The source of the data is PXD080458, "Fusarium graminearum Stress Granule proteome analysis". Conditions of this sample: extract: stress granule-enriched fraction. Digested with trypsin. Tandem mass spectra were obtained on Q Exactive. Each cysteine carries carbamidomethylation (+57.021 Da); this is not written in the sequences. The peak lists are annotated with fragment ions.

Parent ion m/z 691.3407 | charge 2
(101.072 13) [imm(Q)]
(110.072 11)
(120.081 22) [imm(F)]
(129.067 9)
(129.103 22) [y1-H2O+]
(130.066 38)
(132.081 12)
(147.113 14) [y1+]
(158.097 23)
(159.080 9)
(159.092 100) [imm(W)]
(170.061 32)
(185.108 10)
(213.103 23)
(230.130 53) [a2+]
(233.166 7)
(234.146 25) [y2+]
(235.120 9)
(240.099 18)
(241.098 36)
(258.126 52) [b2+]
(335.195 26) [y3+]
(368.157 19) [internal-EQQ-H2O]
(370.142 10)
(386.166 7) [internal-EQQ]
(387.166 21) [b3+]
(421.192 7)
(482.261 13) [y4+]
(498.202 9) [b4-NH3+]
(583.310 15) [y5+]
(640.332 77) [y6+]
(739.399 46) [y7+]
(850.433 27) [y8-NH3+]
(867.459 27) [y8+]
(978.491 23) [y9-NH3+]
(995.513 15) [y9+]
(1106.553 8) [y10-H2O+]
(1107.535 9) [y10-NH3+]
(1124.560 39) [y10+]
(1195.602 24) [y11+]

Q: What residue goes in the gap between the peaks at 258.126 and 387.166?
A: Peak-to-peak difference 129.040; matches glutamate (E), residue mass 129.043.

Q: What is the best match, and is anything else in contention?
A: WAEQQVGTFTSK (99%)